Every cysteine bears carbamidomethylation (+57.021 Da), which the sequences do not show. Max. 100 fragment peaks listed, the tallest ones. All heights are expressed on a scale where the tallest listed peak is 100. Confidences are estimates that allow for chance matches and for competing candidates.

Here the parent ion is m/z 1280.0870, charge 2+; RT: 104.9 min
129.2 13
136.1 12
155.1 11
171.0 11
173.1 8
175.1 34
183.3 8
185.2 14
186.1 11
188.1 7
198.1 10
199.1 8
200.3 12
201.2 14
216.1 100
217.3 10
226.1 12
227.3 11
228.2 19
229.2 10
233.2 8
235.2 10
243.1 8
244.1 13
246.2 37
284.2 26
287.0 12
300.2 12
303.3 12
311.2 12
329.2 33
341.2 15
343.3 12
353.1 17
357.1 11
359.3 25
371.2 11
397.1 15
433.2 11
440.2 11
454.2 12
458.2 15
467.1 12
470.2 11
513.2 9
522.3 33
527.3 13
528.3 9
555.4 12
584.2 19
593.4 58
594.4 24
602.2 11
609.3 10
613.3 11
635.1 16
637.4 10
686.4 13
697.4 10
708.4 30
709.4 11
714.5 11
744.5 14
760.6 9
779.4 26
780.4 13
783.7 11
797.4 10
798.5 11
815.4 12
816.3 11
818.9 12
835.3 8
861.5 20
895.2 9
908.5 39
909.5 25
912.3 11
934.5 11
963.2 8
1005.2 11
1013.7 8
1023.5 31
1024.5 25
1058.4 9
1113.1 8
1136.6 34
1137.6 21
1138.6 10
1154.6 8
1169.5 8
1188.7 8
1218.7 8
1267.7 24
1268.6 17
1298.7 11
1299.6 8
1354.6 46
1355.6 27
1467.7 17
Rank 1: TNIENGDANYLSMLDEADAYIAR
Chance of being right: 0.99
Modified residues: none
Calculated monoisotopic mass: 2558.1595 Da
Mass error: -0.0 ppm
Share of listed intensity explained: 54%
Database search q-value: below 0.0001
Source protein: Flavin-containing monooxygenase FMO (MSMEI_1641, I7FGZ2)
Taxon: Mycolicibacterium smegmatis
Residues the ladder does not order: T1-N2, N5-D7, N9-Y10
Fragment matches: 136.1 = Imm-Y, 175.1 = y1, 188.1 = a2, 198.1 = b2-H2O, 216.1 = b2, 228.2 = y2-H2O, 246.2 = y2, 311.2 = b3-H2O, 329.2 = b3, 359.3 = y3, 440.2 = b4-H2O, 458.2 = b4, 522.3 = y4, 593.4 = y5, 594.4 = y5 iso1, 708.4 = y6, 709.4 = y6 iso1, 744.5 = b7, 779.4 = y7, 780.4 = y7 iso1, 797.4 = b8-H2O, 815.4 = b8, 908.5 = y8, 909.5 = y8 iso1, 912.3 = b9-NH3, 1023.5 = y9, 1024.5 = y9 iso1, 1136.6 = y10, 1137.6 = y10 iso1, 1188.7 = b11-NH3, 1267.7 = y11, 1268.6 = y11 iso1, 1354.6 = y12, 1355.6 = y12 iso1, 1467.7 = y13

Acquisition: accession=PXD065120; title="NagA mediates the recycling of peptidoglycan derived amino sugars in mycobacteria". Sample: Mycolicibacterium smegmatis. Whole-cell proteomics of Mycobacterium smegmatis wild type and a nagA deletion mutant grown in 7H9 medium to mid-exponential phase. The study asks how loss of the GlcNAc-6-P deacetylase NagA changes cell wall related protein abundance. Sample details: material: whole cells; medium: Middlebrook 7H9; time: mid-exponential phase (OD600 0.8); genotype: wild type. Protease for the digest: trypsin. Tandem mass spectra were obtained on Orbitrap Fusion. Low-resolution MS/MS; allow 0.5 m/z on fragment masses.